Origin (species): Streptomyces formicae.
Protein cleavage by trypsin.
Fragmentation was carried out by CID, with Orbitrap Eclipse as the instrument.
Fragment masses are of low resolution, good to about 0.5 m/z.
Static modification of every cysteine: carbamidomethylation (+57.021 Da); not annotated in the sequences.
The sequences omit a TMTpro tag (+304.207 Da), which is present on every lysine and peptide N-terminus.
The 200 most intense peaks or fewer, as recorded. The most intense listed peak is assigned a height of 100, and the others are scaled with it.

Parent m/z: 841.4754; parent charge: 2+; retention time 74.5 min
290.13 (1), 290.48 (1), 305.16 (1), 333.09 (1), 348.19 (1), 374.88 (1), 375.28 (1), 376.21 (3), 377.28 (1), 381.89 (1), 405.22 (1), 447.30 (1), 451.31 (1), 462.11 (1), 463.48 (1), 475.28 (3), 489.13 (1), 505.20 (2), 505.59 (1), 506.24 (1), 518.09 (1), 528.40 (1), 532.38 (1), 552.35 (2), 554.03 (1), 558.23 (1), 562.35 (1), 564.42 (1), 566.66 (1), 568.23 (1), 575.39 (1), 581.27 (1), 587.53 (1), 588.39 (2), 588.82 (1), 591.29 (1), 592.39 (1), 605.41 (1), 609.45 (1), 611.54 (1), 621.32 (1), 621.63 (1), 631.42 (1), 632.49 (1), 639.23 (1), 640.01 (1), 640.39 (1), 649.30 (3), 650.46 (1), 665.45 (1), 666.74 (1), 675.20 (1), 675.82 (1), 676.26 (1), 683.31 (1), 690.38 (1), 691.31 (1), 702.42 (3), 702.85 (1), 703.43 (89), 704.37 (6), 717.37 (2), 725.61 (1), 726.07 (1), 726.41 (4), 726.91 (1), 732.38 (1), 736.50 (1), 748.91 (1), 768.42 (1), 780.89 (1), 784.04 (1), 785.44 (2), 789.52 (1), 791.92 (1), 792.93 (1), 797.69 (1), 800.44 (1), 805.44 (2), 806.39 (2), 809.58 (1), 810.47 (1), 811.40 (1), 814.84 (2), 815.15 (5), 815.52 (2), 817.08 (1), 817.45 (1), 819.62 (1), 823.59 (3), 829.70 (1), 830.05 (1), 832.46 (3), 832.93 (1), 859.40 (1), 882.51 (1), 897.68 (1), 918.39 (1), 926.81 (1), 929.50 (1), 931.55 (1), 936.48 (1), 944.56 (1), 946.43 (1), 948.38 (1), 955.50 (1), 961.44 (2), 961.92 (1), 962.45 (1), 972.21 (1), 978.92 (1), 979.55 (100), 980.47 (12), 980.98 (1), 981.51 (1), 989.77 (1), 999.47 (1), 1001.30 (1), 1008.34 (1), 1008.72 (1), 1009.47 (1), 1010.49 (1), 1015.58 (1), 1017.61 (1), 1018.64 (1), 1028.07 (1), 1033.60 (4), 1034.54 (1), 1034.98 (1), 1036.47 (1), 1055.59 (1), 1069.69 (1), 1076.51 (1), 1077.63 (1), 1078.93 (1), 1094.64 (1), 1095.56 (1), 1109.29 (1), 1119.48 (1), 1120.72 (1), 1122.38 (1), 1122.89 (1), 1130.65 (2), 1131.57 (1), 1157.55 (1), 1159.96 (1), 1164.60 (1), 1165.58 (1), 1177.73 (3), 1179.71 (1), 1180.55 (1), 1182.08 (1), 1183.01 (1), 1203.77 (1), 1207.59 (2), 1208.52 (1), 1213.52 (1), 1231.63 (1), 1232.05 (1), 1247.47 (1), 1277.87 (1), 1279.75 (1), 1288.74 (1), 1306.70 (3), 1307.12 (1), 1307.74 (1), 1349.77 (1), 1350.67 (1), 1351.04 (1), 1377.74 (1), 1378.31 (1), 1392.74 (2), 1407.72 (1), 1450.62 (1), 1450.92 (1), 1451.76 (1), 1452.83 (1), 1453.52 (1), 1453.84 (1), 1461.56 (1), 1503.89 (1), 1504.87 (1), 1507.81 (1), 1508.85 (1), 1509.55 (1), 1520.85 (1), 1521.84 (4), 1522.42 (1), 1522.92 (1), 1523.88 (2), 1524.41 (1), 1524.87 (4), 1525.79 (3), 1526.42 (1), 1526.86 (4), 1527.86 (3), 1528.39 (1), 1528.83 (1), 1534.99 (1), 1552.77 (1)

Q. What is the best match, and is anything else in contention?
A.
1) AVIDPPPGLIDDR, probability 0.99

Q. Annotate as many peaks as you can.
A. 979.55: y(9) | 703.43: b(4) | 980.47: y(9) iso1 | 704.37: b(4) iso1 | 1033.60: b(8)-H2O | 1306.70: y(12) | 475.28: b(2) | 832.46: precursor-H2O 2+ | 376.21: b(1) | 588.39: b(3) | 1392.74: b(11) | 1034.54: b(8)-H2O iso1 | 377.28: b(1) iso1

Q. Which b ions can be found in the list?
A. b1, b2, b3, b4 and b11.